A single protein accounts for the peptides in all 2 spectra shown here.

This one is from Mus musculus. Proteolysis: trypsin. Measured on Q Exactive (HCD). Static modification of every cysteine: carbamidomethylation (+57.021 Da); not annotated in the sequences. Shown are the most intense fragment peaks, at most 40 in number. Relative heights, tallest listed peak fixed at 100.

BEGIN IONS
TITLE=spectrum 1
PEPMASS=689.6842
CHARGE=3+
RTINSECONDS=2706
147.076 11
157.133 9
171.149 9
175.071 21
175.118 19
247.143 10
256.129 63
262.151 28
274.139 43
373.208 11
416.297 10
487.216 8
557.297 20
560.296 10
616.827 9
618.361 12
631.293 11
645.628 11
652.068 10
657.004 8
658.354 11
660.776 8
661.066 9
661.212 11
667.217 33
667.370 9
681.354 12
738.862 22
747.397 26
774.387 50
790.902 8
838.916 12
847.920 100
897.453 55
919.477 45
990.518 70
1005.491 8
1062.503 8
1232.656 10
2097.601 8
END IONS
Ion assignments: y1 +R at 175.118 | y3 +LK at 416.297 | y5 +SD at 618.361 | y6 +E at 747.397 | y8 +AT at 919.477 | y9 +A at 990.518 | y10 +K(+114.04) at 1232.656 | y10^2 at 616.827 | y11^2 +E at 681.354 | y12^2 +D at 738.862 | y13^2 +A at 774.387 | y14^2 +F at 847.920 | y15^2 +V at 897.453 | b2 +SS at 175.071 | b3 +V at 274.139 | b4 +V at 373.208 | y14-H2O^2 at 838.916 | b3-H2O at 256.129 | a2 at 147.076 | VF internal at 247.143 | DEK(+114.04) internal at 487.216
Sequence: SSVVFADEK(+114.04)AATESDLKR [confident, 99%]

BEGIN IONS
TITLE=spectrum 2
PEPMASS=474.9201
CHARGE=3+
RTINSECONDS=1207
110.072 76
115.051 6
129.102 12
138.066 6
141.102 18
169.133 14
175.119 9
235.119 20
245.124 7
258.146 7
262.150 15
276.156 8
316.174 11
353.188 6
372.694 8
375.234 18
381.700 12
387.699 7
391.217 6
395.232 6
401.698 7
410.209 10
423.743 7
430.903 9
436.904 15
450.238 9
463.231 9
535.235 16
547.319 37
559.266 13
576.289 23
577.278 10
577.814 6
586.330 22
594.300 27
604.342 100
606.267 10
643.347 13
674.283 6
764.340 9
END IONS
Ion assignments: y1 +R at 175.119 | y2 +S at 262.150 | y3 +L at 375.234 | y5 +AT at 547.319 | y6 +G at 604.342 | y7^2 +K(+114.04) at 423.743 | y11^2 at 643.347 | b2 +HP at 235.119 | b4 +VE at 463.231 | b5 +N at 577.278 | b6^2 +K(+114.04) at 410.209 | y2-NH3 at 245.124 | y6-H2O at 586.330 | b3-H2O at 316.174 | b5-H2O at 559.266 | b6-NH3^2 at 401.698 | H immonium at 110.072
Sequence: HPVENK(+114.04)GATLSR [confident, 99%]

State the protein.
Dedicator of cytokinesis protein 2 (Dock2, Q8C3J5).